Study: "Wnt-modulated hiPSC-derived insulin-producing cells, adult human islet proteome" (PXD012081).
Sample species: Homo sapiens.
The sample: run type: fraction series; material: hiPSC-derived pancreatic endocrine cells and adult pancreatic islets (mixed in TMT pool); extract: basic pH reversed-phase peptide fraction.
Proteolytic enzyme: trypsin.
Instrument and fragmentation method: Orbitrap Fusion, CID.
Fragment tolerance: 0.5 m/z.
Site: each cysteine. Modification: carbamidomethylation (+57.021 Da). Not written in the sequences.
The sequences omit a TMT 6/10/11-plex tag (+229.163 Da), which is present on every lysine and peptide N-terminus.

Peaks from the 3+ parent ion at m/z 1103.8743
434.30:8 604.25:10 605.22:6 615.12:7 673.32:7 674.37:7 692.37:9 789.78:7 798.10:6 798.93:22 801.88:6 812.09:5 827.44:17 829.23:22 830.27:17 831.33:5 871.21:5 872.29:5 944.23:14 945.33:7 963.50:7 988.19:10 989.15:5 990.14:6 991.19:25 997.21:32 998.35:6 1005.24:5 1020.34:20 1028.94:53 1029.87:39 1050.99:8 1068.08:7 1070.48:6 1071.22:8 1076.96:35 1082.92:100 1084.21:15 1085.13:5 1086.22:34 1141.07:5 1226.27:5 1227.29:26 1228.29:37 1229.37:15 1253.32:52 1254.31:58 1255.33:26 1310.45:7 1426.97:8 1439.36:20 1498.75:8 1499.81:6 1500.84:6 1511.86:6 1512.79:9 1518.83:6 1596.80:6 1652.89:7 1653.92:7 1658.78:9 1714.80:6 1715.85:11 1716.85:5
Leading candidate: GFP[Oxidation]GPP[Oxidation]GPDGLP[Oxidation]GSM[Oxidation]GPP[Oxidation]GTPSVDHGFLVTR
Confidence: 0.35
Observed mass: 3308.601 Da
Explained peaks:
- 1028.94: y20^2
- 1253.32: b11
- 1227.29: y11
- 991.19: b19^2
- 829.23: y7
- 1020.34: y20-NH3^2 or y20-H2O^2
- 944.23: y8
- 604.25: b4
- 692.37: y6
- 945.33: y8 iso1
- 1310.45: y12-H2O
- 798.10: y15^2
- 1511.86: y30^2
- 871.21: b7